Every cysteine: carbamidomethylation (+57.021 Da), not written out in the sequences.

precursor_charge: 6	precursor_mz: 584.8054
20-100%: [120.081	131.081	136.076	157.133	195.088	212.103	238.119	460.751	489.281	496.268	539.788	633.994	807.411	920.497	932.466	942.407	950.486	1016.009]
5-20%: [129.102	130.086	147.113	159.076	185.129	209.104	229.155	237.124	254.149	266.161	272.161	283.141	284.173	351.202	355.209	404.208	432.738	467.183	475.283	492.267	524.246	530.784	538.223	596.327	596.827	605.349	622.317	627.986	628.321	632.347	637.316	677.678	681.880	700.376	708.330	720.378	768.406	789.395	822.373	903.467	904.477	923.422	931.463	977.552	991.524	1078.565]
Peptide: GHGKKVADALTNAVAHVDDMPNALSALSDLHAHK - confident
PTMs: none
Elemental formula: C150H243N47O48S
Precursor error: +4.2 ppm
Explained intensity: 74%
Bond coverage: 19 of 33
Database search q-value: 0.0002
Protein's organism: Homo sapiens
Assignments:
y1 +K 147.113
y2 +H 284.173
y3 +A 355.209
y4 +H 492.267
y5 +L 605.349
y6 +D 720.378
y7 +S 807.411
y7²⁺ 404.208
y8 +L 920.497
y8²⁺ 460.751
y9 +A 991.524
y9²⁺ 496.268
y10 +S 1078.565
y10²⁺ 539.788
y11²⁺ +L 596.327
b2 +GH 195.088
b9²⁺ 432.738
b10 +L 977.552
b10²⁺ 489.281
b12²⁺ +TN 596.827
b13²⁺ +A 632.347
b14²⁺ +V 681.880
b19²⁺ 950.486
b19³⁺ 633.994
b20²⁺ +M 1016.009
b20³⁺ 677.678
y1-H2O 129.102
y1-NH3 130.086
y2-H2O 266.161
y7-H2O 789.395
y8-NH3 903.467
y10-H2O²⁺ 530.784
internal-SA-CO 131.081
internal-AL-CO 157.133
internal-SA 159.076
internal-AL 185.129
internal-AH 209.104
internal-PN 212.103
internal-ALS-H2O 254.149
internal-ALS 272.161
internal-PNA 283.141
y8-NH3 M+1 904.477

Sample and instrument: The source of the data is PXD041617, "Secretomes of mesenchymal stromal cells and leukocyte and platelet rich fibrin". Sample organism: Homo sapiens. Experimental condition: material: L-PRF conditioned medium; extract: conditioned medium, 3 kDa ultrafiltration. Protein cleavage by trypsin. Setup: LTQ Orbitrap Elite, HCD.